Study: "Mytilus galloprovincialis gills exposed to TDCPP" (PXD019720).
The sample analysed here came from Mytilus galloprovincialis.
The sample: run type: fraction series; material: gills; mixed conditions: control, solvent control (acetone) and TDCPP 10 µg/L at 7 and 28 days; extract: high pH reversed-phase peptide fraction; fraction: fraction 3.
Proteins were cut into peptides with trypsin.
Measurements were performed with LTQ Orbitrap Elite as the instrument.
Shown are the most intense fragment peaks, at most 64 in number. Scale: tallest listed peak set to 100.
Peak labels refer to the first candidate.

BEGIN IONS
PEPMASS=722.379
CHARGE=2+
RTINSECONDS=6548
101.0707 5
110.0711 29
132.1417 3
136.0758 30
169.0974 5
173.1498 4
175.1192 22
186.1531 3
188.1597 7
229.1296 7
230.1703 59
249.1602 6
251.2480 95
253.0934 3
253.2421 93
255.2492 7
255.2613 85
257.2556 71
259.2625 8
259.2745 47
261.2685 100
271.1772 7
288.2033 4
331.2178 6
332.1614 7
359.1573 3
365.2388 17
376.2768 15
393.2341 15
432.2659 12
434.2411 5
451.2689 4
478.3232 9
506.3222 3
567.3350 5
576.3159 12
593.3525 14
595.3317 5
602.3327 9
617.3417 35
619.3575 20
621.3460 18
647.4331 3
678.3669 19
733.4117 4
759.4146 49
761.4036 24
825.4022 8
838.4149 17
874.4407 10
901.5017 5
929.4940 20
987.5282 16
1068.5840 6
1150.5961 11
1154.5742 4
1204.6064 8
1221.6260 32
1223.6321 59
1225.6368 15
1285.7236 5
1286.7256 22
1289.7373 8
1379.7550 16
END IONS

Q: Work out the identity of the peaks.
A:
- y1 +R, 175.12
- y2 +L, 288.20
- y3 +Y, 451.27
- y5 +PA, 619.36
- b1 +(tmt)-Y, 393.23
- b2 +I, 506.32
- b3 +D, 621.35
- b4 +G, 678.37
- b5 +M(ox), 825.40
- y2-NH3, 271.18
- y3-NH3, 434.24
- y5-NH3, 602.33
- y7-CH4SO, 759.41
- y8-CH4SO, 874.44
- y9-CH4SO, 987.53
- b5-CH4SO, 761.40
- b7-CH4SO, 929.49
- a1, 365.24
- a2, 478.32
- a3, 593.35
- imm. Y, 136.08
- whole tag, 230.17

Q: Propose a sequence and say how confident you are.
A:
  (tmt)-YIDGM(ox)PAYLR	99%

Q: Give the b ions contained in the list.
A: b1, b2, b3, b4 and b5.